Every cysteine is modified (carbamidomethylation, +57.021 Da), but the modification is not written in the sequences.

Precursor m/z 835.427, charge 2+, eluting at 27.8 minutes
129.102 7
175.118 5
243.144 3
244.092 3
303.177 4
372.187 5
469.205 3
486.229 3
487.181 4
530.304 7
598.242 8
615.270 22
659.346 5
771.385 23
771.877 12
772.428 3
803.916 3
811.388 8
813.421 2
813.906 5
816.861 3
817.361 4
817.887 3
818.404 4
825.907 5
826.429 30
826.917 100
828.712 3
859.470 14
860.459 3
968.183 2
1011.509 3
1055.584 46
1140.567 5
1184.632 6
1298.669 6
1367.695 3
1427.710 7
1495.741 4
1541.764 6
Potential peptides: {"KNENEPVSLENIQR": "99%"}
Modifications: none; Monoisotopic mass: 1668.8431 Da; Matched intensity: 86%; Bonds covered: 11 of 13; Measured neutral mass: 1668.839 Da
Assignments: y1 175.118; b2 243.144; internal NE 244.092; y2 303.177; b3 372.187; b4-NH3 469.205; b4 486.229; internal NENE 487.181; y4 530.304; b5-NH3 598.242; b5 615.270; y5 659.346; y13²⁺ 771.385; y6 772.428; b7 811.388; parent-H2O²⁺ 826.429; parent-NH3²⁺ 826.917; y7 859.470; b9 1011.509; y9 1055.584; b10 1140.567; y10 1184.632; y11 1298.669; b12 1367.695; y12 1427.710; b13 1495.741; y13 1541.764

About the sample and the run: Conditions of this sample: run type: standard. The peptide ions were fragmented by HCD. No biological sample was used; the peptides were synthesised.